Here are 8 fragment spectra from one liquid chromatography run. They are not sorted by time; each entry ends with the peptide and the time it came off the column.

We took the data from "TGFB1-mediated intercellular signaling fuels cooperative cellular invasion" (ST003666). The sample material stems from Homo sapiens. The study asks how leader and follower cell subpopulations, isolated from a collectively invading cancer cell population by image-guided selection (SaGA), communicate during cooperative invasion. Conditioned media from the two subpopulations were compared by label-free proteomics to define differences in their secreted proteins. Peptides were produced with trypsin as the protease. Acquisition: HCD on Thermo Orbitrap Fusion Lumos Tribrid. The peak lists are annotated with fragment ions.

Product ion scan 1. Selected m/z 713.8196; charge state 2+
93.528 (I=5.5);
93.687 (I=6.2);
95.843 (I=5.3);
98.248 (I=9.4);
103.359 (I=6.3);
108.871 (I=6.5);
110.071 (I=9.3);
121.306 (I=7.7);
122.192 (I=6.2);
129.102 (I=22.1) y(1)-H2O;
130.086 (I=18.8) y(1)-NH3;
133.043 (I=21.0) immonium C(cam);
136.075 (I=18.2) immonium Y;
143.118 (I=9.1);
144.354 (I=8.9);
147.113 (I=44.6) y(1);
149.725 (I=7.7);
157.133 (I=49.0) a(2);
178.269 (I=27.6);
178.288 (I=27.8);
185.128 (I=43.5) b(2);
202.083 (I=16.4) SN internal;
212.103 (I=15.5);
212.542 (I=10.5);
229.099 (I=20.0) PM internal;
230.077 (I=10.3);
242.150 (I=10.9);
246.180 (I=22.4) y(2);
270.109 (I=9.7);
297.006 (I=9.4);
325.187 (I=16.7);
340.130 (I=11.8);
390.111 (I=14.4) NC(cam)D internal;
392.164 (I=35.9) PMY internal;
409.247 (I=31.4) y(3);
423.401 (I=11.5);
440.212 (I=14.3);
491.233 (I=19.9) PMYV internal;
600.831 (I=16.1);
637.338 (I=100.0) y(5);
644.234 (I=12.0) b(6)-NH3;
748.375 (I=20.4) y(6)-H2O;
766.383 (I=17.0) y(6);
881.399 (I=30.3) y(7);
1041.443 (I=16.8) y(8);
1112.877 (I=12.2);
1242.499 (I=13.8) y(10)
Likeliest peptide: LASNC(cam)DEPMYVK 0.99
RT: 14.5 min

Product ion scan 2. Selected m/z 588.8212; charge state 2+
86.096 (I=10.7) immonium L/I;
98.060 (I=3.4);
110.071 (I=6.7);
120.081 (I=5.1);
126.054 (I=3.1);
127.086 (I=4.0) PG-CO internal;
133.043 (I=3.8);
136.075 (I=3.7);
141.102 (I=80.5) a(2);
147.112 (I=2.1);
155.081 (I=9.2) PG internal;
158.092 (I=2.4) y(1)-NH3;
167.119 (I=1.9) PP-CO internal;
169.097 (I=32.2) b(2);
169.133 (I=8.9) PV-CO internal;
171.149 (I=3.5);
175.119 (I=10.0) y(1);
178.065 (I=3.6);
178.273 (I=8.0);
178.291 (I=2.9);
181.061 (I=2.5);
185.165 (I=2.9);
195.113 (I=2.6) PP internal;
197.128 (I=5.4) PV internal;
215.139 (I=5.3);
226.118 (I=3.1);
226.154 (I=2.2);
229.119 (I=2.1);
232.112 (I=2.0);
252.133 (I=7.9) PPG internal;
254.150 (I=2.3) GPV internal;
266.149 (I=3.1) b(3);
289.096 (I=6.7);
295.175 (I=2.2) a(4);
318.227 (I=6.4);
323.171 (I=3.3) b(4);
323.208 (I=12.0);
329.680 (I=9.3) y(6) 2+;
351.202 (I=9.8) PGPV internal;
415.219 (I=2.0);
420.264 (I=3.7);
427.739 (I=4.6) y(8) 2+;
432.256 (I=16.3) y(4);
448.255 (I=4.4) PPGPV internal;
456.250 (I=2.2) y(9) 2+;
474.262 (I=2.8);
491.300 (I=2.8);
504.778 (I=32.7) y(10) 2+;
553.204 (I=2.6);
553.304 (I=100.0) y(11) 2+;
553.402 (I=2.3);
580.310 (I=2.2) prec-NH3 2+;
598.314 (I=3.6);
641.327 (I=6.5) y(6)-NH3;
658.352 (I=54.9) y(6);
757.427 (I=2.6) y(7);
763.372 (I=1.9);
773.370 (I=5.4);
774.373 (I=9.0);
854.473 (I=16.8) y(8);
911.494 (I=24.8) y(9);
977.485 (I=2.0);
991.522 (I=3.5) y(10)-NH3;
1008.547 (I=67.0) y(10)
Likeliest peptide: APPGPVPEGSIR 0.99
RT: 15.1 min

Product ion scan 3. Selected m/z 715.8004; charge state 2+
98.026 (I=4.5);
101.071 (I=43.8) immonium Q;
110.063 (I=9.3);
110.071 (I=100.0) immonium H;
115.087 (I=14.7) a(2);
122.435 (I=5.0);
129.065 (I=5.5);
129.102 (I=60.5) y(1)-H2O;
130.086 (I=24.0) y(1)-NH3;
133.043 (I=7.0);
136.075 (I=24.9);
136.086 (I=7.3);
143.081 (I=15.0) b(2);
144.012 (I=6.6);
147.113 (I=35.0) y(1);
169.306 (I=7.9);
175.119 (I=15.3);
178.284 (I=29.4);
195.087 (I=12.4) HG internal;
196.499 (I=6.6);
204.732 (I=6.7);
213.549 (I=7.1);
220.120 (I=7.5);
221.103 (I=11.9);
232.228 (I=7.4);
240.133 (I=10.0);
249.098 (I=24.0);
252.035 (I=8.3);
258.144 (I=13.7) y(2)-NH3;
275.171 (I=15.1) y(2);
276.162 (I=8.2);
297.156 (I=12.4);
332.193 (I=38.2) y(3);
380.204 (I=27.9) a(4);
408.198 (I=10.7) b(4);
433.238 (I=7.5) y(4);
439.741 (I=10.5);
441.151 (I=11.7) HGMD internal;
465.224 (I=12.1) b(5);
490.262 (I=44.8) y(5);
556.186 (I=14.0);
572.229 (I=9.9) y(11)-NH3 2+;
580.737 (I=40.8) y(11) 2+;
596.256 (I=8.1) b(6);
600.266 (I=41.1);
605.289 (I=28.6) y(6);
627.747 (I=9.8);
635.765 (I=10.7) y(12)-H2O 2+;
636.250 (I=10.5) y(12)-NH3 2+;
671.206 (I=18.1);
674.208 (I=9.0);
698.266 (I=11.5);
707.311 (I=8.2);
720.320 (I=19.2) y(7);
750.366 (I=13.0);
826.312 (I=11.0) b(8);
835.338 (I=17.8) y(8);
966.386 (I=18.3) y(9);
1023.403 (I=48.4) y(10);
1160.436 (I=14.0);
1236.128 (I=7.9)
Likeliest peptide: AAQHGMDDDGTGQK 0.99
RT: 2.9 min

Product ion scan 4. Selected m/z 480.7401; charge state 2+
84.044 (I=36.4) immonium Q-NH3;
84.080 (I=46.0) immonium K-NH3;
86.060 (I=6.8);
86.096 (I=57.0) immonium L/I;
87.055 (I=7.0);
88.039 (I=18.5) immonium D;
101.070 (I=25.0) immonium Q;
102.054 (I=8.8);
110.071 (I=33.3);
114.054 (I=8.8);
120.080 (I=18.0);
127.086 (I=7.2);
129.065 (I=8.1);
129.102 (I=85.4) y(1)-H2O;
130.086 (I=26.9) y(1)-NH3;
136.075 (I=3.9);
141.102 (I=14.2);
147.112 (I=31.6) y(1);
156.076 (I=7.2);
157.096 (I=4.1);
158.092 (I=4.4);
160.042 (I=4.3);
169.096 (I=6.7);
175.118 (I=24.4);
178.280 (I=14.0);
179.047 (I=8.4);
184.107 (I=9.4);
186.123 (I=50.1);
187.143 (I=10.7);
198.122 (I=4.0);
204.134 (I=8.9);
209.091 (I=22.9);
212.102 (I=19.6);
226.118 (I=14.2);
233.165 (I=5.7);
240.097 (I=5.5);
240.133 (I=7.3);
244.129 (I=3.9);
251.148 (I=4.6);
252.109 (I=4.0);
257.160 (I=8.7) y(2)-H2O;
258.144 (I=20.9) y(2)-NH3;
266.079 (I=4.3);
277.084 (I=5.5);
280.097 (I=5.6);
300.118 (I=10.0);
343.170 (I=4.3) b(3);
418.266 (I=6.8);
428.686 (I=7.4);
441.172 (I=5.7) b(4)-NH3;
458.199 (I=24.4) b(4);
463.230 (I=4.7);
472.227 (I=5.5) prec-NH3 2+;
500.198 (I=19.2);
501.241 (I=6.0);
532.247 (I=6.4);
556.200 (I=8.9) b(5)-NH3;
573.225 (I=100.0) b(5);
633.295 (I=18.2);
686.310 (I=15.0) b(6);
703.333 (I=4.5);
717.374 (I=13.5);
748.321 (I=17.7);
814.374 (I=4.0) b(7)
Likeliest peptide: RDADDLQK 0.98
RT: 2.9 min

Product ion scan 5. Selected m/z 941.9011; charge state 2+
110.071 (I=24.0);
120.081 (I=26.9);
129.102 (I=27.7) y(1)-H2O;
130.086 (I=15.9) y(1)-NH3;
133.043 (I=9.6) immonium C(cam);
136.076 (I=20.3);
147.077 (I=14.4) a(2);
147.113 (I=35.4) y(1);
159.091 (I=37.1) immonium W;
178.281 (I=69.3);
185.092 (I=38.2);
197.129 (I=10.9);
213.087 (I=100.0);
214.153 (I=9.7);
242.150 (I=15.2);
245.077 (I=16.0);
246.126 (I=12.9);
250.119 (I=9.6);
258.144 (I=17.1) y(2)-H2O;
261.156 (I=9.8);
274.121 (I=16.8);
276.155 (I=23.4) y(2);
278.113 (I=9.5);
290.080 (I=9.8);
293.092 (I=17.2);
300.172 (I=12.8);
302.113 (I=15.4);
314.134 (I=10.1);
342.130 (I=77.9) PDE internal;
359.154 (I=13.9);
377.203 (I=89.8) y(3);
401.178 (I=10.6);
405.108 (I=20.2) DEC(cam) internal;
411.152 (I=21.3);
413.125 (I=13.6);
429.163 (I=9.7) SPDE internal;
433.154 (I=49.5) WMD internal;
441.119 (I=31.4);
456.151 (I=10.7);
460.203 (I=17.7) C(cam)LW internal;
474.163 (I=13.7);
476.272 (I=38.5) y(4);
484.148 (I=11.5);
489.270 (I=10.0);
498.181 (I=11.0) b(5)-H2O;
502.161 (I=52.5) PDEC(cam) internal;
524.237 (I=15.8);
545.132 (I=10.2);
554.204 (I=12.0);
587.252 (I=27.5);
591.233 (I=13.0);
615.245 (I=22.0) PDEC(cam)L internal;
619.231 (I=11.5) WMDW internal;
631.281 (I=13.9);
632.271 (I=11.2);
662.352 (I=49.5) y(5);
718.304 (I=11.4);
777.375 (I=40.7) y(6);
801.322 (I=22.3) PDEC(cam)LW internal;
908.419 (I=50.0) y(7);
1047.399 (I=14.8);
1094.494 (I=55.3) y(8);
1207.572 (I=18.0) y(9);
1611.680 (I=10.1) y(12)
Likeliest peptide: SSPDEC(cam)LWMDWVTEK 0.99
RT: 50.9 min

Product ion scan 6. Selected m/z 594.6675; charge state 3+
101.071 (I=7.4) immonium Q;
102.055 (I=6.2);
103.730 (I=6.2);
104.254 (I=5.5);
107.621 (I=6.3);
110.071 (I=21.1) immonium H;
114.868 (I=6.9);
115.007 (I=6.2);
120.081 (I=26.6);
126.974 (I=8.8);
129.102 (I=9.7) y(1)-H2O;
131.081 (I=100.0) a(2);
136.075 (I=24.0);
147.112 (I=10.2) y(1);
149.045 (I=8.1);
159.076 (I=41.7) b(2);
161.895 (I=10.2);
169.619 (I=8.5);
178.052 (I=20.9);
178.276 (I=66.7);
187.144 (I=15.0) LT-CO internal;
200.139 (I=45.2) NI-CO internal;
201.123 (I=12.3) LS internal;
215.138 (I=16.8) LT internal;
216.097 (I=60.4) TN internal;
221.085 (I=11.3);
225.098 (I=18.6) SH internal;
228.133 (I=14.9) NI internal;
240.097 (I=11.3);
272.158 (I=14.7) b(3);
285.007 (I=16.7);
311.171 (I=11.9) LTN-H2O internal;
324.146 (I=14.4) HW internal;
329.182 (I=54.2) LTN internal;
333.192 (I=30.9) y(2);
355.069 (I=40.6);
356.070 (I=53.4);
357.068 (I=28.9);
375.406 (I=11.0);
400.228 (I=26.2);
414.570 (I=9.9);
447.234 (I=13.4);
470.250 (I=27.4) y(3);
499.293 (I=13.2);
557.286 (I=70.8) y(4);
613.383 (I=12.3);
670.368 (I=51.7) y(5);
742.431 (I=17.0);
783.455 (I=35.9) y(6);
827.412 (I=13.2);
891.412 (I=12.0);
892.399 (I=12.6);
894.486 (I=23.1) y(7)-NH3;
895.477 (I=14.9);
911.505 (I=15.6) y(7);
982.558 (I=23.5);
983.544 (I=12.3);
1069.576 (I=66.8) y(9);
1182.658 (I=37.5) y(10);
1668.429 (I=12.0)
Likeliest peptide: SALTNILSAQLISHWK 0.99
RT: 52.0 min

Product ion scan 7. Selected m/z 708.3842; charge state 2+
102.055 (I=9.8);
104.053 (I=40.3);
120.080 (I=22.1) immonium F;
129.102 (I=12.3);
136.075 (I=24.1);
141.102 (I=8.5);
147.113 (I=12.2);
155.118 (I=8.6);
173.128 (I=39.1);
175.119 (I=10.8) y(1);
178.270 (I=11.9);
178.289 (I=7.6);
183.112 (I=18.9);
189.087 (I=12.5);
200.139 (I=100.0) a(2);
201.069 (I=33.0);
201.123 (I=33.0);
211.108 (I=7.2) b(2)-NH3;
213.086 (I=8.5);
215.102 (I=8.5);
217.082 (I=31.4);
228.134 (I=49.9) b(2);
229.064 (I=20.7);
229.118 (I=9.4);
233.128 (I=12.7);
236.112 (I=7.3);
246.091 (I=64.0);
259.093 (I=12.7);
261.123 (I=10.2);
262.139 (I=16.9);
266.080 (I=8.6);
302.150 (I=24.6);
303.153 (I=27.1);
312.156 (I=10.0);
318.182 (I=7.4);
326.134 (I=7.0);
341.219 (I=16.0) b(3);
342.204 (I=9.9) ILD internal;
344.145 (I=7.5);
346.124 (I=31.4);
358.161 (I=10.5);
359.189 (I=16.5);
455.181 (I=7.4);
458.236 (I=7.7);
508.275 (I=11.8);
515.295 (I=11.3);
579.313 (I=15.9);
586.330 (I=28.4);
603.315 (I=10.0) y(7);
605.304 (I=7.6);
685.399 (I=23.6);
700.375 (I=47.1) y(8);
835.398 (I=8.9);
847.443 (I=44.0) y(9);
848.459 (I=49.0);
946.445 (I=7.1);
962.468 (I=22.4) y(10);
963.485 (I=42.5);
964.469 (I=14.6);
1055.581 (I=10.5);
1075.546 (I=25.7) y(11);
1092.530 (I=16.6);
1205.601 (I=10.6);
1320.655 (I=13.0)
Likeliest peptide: NIILDFPAAGSAAR 0.99
RT: 39.9 min

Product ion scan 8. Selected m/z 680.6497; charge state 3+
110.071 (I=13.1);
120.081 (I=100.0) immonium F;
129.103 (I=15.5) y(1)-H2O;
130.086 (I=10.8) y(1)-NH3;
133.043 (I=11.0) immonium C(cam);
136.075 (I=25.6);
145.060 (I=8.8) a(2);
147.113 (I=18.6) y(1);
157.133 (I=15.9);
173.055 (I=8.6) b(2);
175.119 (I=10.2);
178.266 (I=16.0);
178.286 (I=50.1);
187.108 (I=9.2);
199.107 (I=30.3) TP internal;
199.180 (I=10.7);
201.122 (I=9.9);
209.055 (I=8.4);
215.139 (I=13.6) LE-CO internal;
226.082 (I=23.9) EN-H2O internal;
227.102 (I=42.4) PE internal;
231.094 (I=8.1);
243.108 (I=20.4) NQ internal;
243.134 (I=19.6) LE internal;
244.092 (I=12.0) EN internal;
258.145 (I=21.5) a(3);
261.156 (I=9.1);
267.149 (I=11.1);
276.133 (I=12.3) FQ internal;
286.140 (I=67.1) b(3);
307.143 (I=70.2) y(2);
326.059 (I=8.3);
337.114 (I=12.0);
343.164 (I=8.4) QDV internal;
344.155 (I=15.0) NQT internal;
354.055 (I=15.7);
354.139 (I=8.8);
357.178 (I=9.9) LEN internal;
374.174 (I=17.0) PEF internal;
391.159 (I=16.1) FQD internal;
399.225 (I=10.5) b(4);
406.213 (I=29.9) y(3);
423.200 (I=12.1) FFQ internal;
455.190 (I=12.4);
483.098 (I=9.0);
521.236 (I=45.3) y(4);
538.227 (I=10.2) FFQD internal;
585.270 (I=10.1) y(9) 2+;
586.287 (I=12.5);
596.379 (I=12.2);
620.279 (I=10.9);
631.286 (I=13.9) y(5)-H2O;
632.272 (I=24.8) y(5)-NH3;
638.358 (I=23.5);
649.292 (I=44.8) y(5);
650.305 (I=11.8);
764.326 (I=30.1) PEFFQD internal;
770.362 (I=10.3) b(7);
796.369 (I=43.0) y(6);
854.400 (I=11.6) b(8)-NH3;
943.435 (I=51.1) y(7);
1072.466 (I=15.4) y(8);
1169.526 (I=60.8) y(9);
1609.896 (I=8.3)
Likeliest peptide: DGLLENQTPEFFQDVC(cam)K 0.99
RT: 48.0 min